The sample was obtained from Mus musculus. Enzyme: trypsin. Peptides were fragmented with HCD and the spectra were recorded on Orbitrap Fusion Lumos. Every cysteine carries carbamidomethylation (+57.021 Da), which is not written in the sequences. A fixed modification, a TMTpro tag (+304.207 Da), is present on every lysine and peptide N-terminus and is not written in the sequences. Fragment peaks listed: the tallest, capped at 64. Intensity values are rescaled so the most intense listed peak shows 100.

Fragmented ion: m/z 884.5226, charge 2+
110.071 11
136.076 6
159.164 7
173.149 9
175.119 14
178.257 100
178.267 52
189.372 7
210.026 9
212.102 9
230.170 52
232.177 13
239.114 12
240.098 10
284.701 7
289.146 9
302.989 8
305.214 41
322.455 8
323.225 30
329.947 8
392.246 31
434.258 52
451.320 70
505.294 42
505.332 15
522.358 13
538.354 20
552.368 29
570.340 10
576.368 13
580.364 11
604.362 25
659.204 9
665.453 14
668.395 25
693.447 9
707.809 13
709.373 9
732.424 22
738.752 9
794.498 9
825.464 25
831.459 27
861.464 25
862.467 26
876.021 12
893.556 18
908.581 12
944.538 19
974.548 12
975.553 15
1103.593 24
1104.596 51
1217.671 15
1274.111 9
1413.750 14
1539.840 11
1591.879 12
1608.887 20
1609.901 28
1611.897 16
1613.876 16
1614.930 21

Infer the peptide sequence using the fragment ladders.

A neutral mass of 1767.031 Da follows from the precursor at m/z 884.5226 with charge 2+.

y ions: C-terminus first, starting mass water plus a proton (19.018):
y1 451.320: +432.302 = K(+304.21)
y2 552.368: +101.048 = T
y3 665.453: +113.085 = L/I
y4 794.498: +129.045 = E
MH+ exceeds the last y ion by 973.54, corresponding to a gap, not read here

b ions read from the N-terminal end; the starting point is a proton (1.007):
b1 434.258: +433.251 = E with the terminal +304.21
b2 505.294: +71.036 = A
b3 604.362: +99.068 = V
b4 732.424: +128.062 = Q
b5 861.464: +129.040 = E
b6 974.548: +113.084 = L/I
b7 1103.593: +129.045 = E
The whole peptide (MH+ - H2O) lies 646.43 above the last b ion, matching a gap, not read here

The sequence assigned to this spectrum is EAVQELEITK, and its computed mass is 1767.028 Da. Telling L from I takes more than these masses.

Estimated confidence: almost certain
Assigned peaks:
  305.21 tag ion
  434.26 b1
  451.32 y1
  505.29 b2
  552.37 y2
  576.37 a3
  604.36 b3
  665.45 y3
  732.42 b4
  794.50 y4
  861.46 b5
  862.47 b5 isotope
  974.55 b6
  1103.59 b7